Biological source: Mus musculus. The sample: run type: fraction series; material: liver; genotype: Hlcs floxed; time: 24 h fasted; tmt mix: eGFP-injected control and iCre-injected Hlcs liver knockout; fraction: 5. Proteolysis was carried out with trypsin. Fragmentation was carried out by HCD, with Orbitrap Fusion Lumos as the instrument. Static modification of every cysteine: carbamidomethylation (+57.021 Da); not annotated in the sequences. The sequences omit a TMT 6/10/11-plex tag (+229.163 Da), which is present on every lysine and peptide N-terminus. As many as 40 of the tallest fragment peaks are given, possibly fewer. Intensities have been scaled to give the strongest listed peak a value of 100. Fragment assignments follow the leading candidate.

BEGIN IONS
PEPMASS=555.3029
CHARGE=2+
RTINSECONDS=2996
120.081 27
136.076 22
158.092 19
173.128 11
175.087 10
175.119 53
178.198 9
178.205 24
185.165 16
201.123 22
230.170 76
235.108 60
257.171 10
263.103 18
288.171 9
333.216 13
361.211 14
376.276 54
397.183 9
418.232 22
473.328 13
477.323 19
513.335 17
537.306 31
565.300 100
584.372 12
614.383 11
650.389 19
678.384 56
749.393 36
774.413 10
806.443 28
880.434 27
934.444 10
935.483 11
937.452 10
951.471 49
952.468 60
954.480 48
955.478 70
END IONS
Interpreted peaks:
mz,ion
175.12,y1
749.39,y6
361.21,b1
418.23,b2
565.30,b3
678.38,b4
806.44,b5
935.48,b6
158.09,y1-NH3
333.22,a1
537.31,a3
650.39,a4
120.08,Imm-F
230.17,whole tag
Top candidate: MGFIQER
How sure: near certain, 99%
Formula: C46[13C]4H81N12[15N]O13S; Theoretical neutral mass: 1108.5902 Da; Precursor mass error: +0.9 ppm; Backbone bonds with an ion: 6 of 6; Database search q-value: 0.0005; Protein: NADPH--cytochrome P450 reductase (Por, P37040); Neutral mass: 1108.591 Da; Peptide ends: one end was not made by the enzyme; Residues whose order the peaks leave open: none